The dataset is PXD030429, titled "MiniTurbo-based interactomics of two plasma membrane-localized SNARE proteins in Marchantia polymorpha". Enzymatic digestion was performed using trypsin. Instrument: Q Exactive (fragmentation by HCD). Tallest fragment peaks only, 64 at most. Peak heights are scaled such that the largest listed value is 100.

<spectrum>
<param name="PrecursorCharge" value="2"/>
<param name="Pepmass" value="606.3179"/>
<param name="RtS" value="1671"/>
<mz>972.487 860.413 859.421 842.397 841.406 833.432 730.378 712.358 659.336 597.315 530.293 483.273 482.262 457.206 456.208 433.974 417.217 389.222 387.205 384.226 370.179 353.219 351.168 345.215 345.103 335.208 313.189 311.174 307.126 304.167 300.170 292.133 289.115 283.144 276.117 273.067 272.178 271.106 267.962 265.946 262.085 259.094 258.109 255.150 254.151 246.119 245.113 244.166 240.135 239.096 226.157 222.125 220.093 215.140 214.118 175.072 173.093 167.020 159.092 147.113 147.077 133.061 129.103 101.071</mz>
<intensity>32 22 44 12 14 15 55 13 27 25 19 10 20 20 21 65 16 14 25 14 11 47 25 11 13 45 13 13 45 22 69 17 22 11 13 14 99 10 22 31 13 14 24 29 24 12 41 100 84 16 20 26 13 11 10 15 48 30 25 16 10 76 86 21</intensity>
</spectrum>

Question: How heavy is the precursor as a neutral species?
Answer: 1210.621 Da = 2 × (m/z − 1.00728).

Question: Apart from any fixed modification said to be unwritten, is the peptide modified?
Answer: Yes; cyclisation to pyroglutamate on the N-terminus.

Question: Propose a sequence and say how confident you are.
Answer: [-17.0265]-QKLEAEQGTPK
ID confidence: 99%
Competing matches: nothing close

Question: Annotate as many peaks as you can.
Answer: 101.071 = Imm-Q, 129.103 = y1-H2O, 147.113 = y1, 222.125 = b2-H2O, 226.157 = y2-H2O, 240.135 = b2, 244.166 = y2, 335.208 = b3-H2O, 345.215 = y3, 353.219 = b3, 384.226 = y4-H2O, 482.262 = b4, 530.293 = y5, 597.315 = prec-H2O++, 659.336 = y6, 712.358 = y7-H2O, 730.378 = y7, 841.406 = y8-H2O, 842.397 = y8-NH3, 859.421 = y8

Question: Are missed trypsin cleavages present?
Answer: 1: after K2.

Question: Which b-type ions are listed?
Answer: b2, b3 and b4.

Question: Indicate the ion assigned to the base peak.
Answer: It is y2 at m/z 244.166: the last 2 residues (PK), charge 1+.

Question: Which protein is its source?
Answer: Srp40 C-terminal domain-containing protein (Mp_7g14560, A0AAF6BZL0), residues 699 to 709 (other genes whose proteins hold it: 1).